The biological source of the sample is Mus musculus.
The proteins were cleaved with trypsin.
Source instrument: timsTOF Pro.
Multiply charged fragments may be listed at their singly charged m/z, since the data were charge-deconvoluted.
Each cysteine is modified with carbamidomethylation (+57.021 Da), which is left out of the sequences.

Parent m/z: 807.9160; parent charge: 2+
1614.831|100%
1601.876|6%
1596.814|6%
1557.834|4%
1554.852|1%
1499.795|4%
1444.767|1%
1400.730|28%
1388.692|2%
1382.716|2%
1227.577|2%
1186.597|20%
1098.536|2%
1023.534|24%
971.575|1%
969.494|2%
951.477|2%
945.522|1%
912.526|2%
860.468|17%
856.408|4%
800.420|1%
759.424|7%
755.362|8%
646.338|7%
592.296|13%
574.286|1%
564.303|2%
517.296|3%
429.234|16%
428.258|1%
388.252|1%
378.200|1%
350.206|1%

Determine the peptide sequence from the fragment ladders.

With m/z 807.9160 and charge 2+, the precursor has a neutral mass of 1613.817 Da.

y ions read from the C-terminal end; the starting point is water plus a proton (19.018):
y? 388.252: +369.234 = an unresolved gap
y? 517.296: +129.044 = E
y? 646.338: +129.042 = E
y? 759.424: +113.086 = L/I
y? 860.468: +101.044 = T
y? 1023.534: +163.066 = Y
y? 1186.597: +163.063 = Y
y? 1400.730: +214.133 = possibly L/I + T
y? 1499.795: +99.065 = V
Last y ion to whole peptide (MH+): 115.03 = D

For the b series, read from the N-terminus and start from a proton (1.007):
b? 429.234: +428.227 = an unresolved gap
b? 592.296: +163.062 = Y
b? 755.362: +163.066 = Y
b? 856.408: +101.046 = T
b? 969.494: +113.086 = L/I
b? 1098.536: +129.042 = E
b? 1227.577: +129.041 = E
The last b ion falls 369.24 short of MH+ minus water, which corresponds to an unresolved gap

The steps fix DV[gap 214.133]YYTLEE[gap 369.234], where a mass stands for residues that they leave open. L stands for leucine or isoleucine, which have the same mass.

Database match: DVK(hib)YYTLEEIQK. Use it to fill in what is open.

214.133 Da is K(hib), whose residues add up to 214.132.
369.234 Da is IQK, whose residues add up to 369.238.
Whole peptide: calculated 1613.819 Da, measured 1613.817.

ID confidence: probable, 90%
Interpreted peaks: int(K(hib)Y-CO) (350.21) | int(K(hib)Y) (378.20) | y3 (388.25) | b3 (429.23) | y4 (517.30) | a4 (564.30) | b4-H2O (574.29) | b4 (592.30) | y5 (646.34) | b5 (755.36) | y6 (759.42) | b6 (856.41) | y7 (860.47) | b7-H2O (951.48) | b7 (969.49) | y8 (1023.53) | b8 (1098.54) | y9 (1186.60) | b9 (1227.58) | y10-H2O (1382.72) | y10 (1400.73) | y11 (1499.80) | prec (1614.83)